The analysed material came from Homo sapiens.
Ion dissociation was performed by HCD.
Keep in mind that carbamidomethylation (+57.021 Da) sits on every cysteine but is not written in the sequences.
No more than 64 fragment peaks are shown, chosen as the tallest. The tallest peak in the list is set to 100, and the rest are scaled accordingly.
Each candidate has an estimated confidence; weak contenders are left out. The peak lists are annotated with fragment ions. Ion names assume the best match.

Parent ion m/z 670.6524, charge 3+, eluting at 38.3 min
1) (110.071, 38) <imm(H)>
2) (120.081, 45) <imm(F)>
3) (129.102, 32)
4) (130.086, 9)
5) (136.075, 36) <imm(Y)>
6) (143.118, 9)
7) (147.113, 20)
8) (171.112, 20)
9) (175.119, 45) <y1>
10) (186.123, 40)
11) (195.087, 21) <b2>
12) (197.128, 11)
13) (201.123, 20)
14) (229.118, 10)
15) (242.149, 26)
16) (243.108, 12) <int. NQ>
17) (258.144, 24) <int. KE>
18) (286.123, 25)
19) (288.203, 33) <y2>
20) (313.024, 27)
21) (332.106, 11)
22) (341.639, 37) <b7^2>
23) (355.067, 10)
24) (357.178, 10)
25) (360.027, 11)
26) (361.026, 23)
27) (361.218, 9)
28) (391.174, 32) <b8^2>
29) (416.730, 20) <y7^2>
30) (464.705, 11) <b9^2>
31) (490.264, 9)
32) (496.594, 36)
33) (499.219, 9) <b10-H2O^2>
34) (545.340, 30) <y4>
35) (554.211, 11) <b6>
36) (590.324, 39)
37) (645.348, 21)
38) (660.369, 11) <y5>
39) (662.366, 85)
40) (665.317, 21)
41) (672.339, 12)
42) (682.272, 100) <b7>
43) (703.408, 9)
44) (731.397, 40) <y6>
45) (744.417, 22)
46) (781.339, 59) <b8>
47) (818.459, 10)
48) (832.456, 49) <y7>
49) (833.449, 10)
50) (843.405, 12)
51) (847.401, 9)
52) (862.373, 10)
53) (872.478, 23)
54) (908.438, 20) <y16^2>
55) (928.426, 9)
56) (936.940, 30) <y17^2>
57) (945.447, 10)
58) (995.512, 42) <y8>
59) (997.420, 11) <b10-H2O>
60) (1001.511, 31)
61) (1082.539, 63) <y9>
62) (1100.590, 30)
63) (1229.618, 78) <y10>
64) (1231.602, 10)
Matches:
1. HGMGGNQVFSYTADKEIR (99%)
Formula: C86H132N26O28S | Monoisotopic mass: 2008.9425 Da | Share of listed intensity explained: 55% | Protein: Polypeptide N-acetylgalactosaminyltransferase 13 (GALNT13, Q8IUC8) | Order not shown by the fragments: M3-N6, K15-E16